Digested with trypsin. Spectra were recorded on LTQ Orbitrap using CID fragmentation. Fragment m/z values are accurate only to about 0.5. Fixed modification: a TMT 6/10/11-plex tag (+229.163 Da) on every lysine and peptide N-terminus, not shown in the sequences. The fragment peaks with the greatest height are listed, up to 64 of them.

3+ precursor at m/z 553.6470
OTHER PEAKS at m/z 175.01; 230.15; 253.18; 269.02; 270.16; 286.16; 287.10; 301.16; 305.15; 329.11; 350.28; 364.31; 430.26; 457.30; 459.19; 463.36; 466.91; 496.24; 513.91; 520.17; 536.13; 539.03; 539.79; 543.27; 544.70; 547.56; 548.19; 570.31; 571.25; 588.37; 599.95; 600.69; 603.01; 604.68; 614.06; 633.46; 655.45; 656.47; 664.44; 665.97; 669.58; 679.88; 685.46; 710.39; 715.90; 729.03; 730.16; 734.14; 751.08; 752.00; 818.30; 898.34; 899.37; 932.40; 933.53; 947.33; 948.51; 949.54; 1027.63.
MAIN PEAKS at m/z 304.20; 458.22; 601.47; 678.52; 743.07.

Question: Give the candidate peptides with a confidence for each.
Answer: VELRPTTLSEER, probability 0.99

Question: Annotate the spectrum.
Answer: 175.01 [y1], 304.20 [y2], 520.17 [y4], 932.40 [y8], 544.70 [y9++], 601.47 [y10++], 665.97 [y11++], 329.11 [b1], 458.22 [b2], 364.31 [b4++], 570.31 [b8++], 614.06 [b9++], 678.52 [b10++], 743.07 [b11++], 287.10 [y2-NH3], 710.39 [b4-NH3], 430.26 [a2], 547.56 [p-H2O+++], 459.19 [b2 iso1], 933.53 [y8 iso1]

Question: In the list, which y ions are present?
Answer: y1, y2, y4, y8, y9, y10 and y11.